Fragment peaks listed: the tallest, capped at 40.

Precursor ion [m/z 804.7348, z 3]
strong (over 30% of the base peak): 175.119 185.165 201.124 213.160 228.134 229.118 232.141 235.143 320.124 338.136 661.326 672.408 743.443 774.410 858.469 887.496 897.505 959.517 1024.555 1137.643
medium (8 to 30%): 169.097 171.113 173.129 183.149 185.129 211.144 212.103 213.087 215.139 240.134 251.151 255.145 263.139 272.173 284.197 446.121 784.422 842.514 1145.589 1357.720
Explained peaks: 175.119 -> y1, 228.134 -> internal-AVG, 232.141 -> y2, 320.124 -> b3-H2O, 338.136 -> b3, 661.326 -> y6, 774.410 -> y7, 887.496 -> y8, 1024.555 -> y9, 1137.643 -> y10, 1357.720 -> y12
Match: SSYVAVGDFEGYLHLLSQVDGR
Estimated confidence: 0.90
Close rivals: none found
PTMs: none
Chemical formula: C108H162N28O35
Precursor error: +2.8 ppm
Share of listed intensity explained: 38%
Cleavages seen: 9 of 21
Precursor neutral mass: 2411.183 Da

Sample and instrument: Digestion enzyme: trypsin. The spectra come from Q Exactive, and fragmentation was by HCD.